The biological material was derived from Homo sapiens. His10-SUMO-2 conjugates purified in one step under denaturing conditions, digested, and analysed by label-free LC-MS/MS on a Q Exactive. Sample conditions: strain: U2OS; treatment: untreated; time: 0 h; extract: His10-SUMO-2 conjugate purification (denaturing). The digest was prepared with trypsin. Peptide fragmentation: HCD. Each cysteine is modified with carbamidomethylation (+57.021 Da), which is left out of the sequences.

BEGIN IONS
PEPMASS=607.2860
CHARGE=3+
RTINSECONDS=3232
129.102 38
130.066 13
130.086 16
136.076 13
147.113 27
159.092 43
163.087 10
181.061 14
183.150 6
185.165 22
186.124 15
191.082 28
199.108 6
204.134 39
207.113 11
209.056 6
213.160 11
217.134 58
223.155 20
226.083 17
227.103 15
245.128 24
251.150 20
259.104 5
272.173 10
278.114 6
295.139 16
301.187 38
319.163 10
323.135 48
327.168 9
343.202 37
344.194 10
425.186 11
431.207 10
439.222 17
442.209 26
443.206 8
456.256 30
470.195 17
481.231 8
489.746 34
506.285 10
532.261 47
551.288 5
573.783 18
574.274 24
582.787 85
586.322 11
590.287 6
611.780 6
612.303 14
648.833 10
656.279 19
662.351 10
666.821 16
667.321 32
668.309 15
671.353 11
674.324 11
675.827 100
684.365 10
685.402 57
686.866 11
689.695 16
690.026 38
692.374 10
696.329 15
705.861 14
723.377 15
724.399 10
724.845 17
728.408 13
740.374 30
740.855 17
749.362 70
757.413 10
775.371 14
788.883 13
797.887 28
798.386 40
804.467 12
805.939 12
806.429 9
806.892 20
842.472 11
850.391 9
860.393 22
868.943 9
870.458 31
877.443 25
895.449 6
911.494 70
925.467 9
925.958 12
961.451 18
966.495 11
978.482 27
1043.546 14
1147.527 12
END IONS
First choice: (pyro)-QNPFWWTHQRHDGK
Conf.: 0.99
Modified residues: cyclisation to pyroglutamate on the N-terminus; Bond coverage: 10 of 13; Source protein: Pre-mRNA-processing-splicing factor 8 (PRPF8, Q6P2Q9); Measured neutral mass: 1818.836 Da; Order taken from the database: Q1-N2, Q9-H11
Assignments:
y1-H2O 129.102
y1-NH3 130.086
y1 147.113
imm(W) 159.092
y2-H2O 186.124
y2 204.134
b2-NH3 209.056
internal PF-CO 217.134
b2 226.083
internal PF 245.128
a3 295.139
y3 319.163
b3 323.135
internal PFW 431.207
y7 2+ 439.222
a4 442.209
b4 470.195
y8-NH3 2+ 481.231
y8 2+ 489.746
y12 3+ 532.261
y9-H2O 2+ 573.783
y9-NH3 2+ 574.274
y9 2+ 582.787
b5 656.279
y10-H2O 2+ 666.821
y10-NH3 2+ 667.321
y10 2+ 675.827
y6 740.374
y11-NH3 2+ 740.855
y11 2+ 749.362
y12-H2O 2+ 788.883
y12 2+ 797.887
y12 2+ isotope 798.386
y7 877.443
y8-NH3 961.451
y8 978.482
y9-NH3 1147.527